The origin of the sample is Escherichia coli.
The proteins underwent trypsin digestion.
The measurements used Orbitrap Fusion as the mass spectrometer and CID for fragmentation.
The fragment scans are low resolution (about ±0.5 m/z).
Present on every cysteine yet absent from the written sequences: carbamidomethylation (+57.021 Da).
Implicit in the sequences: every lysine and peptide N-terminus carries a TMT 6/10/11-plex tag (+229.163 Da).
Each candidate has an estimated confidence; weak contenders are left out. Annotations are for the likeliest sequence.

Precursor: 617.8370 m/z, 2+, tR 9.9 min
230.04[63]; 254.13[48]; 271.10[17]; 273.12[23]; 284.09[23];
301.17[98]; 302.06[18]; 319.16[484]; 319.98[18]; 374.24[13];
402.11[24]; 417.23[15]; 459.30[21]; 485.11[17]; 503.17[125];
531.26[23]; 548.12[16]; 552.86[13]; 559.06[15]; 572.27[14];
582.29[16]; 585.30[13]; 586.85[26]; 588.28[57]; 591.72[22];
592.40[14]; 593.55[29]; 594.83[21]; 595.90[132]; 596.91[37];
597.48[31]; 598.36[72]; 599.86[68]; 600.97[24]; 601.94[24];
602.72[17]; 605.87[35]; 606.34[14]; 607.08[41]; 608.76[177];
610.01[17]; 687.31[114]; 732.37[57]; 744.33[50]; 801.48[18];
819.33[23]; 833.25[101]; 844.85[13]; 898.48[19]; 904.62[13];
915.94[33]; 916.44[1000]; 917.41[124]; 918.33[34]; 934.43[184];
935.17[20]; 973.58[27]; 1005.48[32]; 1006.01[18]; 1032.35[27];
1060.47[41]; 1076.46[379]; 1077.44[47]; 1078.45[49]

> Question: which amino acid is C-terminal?
R = arginine.

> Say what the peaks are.
273.12 is a1; 301.17 is b1; 319.16 is y3; 402.11 is b2; 503.17 is b3; 531.26 is y6-17; 588.28 is a4; 598.36 is b4-18; 608.76 is p-18^2+; 687.31 is b5; 732.37 is y8; 744.33 is b6; 833.25 is y9; 916.44 is b8; 934.43 is y10; 973.58 is b9; 1060.47 is b10

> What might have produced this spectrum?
{"ATTIAGGDGSR": "99%"}

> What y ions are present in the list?
y3, y8, y9 and y10.